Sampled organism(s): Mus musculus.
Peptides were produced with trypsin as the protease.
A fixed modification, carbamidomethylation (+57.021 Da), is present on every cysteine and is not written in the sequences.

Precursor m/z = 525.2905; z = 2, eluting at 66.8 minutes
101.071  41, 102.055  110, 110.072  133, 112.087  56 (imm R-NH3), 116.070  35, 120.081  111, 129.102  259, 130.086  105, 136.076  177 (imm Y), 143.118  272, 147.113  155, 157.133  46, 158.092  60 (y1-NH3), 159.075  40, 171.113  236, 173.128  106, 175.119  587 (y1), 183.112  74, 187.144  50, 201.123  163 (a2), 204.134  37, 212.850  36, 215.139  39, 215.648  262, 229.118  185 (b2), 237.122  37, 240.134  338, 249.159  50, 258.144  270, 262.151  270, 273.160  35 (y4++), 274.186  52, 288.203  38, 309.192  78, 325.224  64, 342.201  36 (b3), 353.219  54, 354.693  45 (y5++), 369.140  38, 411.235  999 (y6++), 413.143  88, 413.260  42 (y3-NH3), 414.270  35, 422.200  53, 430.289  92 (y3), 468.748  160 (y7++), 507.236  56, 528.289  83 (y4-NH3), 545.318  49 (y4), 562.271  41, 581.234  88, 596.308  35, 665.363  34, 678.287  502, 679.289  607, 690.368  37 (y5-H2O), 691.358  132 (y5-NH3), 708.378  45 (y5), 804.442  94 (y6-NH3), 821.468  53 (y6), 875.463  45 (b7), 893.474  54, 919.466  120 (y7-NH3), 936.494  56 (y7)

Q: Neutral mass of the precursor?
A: In daltons, 1048.566, from (m/z − 1.00728) × 2.

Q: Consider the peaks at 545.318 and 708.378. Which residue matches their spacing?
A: Here the gap is 163.060, a match for tyrosine (Y) with its residue mass of 163.063.

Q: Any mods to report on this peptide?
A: None.

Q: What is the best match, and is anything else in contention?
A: IDLYDVRR [almost certain, 98%]

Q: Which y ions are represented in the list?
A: y1, y3, y4, y5, y6 and y7.

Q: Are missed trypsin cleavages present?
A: The chain stayed uncut after R7, which makes 1.